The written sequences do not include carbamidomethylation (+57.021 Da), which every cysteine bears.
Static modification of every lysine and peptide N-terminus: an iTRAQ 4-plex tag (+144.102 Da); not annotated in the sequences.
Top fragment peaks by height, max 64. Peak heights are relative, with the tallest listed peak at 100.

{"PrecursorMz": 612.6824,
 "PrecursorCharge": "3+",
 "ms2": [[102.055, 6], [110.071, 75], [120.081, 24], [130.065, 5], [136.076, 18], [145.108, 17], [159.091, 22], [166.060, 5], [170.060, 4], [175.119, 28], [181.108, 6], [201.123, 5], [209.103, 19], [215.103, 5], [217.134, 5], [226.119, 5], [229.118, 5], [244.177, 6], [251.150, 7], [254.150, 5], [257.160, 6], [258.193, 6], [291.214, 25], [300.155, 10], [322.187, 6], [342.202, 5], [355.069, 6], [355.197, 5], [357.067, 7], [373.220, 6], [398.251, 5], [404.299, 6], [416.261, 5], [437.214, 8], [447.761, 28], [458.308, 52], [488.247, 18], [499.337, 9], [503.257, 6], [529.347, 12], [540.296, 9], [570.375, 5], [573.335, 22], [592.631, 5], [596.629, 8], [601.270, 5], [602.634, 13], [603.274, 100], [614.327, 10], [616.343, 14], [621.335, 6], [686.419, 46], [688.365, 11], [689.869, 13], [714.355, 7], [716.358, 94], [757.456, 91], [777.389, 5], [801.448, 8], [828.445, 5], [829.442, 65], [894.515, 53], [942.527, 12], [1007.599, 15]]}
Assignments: y1+ = 175.119, y4+ = 458.308, y5+ = 573.335, y6+ = 686.419, y7+ = 757.456, y8+ = 894.515, y8++ = 447.761, y9+ = 1007.599, b1+ = 244.177, b2+ = 373.220, b3+ = 488.247, b4+ = 603.274, b5+ = 716.358, b6+ = 829.442, b7+ = 942.527, b8++ = 540.296, b11++ = 689.869, y2-NH3+ = 257.160, a5+ = 688.365, a6+ = 801.448, int HA-CO = 181.108, int DL-CO = 201.123, int HA = 209.103, int DL = 229.118, int IH = 251.150, int ALD = 300.155, int IHA = 322.187, int DLL = 342.202, int HALD = 437.214, imm E = 102.055, imm H = 110.071, cleaved tag = 145.108
Candidate peptides:
- VEDDLLIHALDLAVR (confidence 99%)
Mods: only the fixed ones | Molecular formula: C79[13C]3H138N21[15N]O25 | Precursor error: -1.1 ppm | Matched intensity: 76% | Precursor neutral mass: 1835.025 Da | Order not shown by the fragments: L12-V14

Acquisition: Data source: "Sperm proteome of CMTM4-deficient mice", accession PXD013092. organism=Mus musculus. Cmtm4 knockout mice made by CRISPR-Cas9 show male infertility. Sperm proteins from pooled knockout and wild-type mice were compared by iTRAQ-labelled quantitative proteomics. Conditions of this sample: material: sperm; itraq mix: Cmtm4 knockout and wild type. Proteolytic enzyme: trypsin. Measurements were performed with Q Exactive as the instrument.